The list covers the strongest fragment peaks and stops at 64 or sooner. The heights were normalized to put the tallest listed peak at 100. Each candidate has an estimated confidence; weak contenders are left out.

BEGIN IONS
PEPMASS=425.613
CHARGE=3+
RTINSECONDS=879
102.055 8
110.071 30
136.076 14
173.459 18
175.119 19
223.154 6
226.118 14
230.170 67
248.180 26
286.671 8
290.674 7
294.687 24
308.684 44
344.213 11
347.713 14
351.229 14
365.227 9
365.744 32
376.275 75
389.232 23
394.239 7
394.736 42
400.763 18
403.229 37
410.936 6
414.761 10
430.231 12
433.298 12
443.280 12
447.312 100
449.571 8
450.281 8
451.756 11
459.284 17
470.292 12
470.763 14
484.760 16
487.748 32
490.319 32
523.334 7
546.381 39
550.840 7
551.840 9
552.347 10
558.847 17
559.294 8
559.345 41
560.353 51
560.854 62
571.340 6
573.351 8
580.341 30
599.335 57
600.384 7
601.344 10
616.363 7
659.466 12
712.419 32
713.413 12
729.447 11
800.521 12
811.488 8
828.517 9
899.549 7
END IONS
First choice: [TMT6plex]-RTELVAK[TMT6plex] [95%]
PTMs: a TMT 6/10/11-plex tag on the N-terminus and a TMT 6/10/11-plex tag on K7 | Molecular formula: C51[13C]8H105N13[15N]2O15 | Theoretical neutral mass: 1273.8124 Da | Share of listed intensity explained: 39% | Bonds covered: 4 of 6 | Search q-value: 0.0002 | Protein match: Dynein axonemal heavy chain 17 (DNAH17, Q9UFH2) | Position in protein: 3035-3041
Labelled peaks: 376.28 -> y1; 447.31 -> y2; 546.38 -> y3; 659.47 -> y4; 616.36 -> b3; 308.68 -> b3^2+; 729.45 -> b4; 365.23 -> b4^2+; 828.52 -> b5; 414.76 -> b5^2+; 899.55 -> b6; 450.28 -> b6^2+; 470.29 -> b2-17; 599.34 -> b3-17; 712.42 -> b4-17; 811.49 -> b5-17; 800.52 -> a5; 102.06 -> immonium E; 230.17 -> intact tag

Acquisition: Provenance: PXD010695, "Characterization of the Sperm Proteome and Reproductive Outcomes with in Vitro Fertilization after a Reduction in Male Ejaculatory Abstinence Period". Species: Homo sapiens. Sample details: material: sperm from semen; clinical group: normal. Enzymatic digestion was performed using trypsin. Instrument: Orbitrap Fusion; fragmentation: HCD.